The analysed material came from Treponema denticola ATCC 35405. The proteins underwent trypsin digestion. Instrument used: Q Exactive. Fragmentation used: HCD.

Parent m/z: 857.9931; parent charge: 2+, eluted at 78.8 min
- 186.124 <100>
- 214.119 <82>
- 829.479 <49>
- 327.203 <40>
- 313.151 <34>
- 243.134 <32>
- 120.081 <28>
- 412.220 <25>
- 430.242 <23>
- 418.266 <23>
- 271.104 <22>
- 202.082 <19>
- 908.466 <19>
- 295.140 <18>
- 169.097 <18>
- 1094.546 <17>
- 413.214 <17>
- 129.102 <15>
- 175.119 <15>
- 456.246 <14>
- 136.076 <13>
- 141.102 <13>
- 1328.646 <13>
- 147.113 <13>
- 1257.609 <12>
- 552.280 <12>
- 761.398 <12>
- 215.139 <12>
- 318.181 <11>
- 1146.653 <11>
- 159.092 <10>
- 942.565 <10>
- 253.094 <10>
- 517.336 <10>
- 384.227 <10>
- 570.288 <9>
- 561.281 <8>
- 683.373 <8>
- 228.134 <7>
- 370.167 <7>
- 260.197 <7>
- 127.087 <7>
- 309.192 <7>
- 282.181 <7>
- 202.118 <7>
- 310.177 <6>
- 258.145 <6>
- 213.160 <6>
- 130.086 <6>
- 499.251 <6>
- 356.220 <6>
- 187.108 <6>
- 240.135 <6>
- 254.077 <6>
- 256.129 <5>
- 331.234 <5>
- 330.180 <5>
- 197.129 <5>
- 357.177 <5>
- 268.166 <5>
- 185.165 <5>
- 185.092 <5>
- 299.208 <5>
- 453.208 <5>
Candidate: NVLELGFLPSQVSALK
Est. probability: 99%
Formula: C79H131N19O23 | Theoretical neutral mass: 1713.9665 Da | Precursor mass error: +3.0 ppm | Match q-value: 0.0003 | Protein: HAMP domain protein (TDE_2115, Q73KV2) | Position in protein: 874-889 | Organism: Treponema denticola | Precursor neutral mass: 1713.972 Da | Order taken from the database: N1-V2, G6-F7, P9-Q11
Fragment annotation: 186.124: a2, 214.119: b2, 829.479: y8, 327.203: b3, 313.151: int. PSQ, 243.134: int. LE, 120.081: F immonium, 412.220: int. PSQV, 418.266: y4, 295.140: int. PSQ-H2O, 169.097: int. VS-H2O, 129.102: y1-H2O, 456.246: b4, 147.113: y1, 215.139: int. LE-CO, 318.181: int. LGF, 1146.653: y11, 942.565: y9, 517.336: y5, 570.288: int. PSQVSA, 228.134: int. QV, 260.197: y2, 309.192: b3-H2O, 310.177: b3-NH3, 258.145: int. VSA, 213.160: int. VL, 130.086: y1-NH3, 499.251: int. PSQVS, 356.220: int. LEL, 187.108: int. VS, 240.135: int. VSA-H2O, 331.234: y3, 185.165: int. VL-CO, 185.092: int. PS, 299.208: a3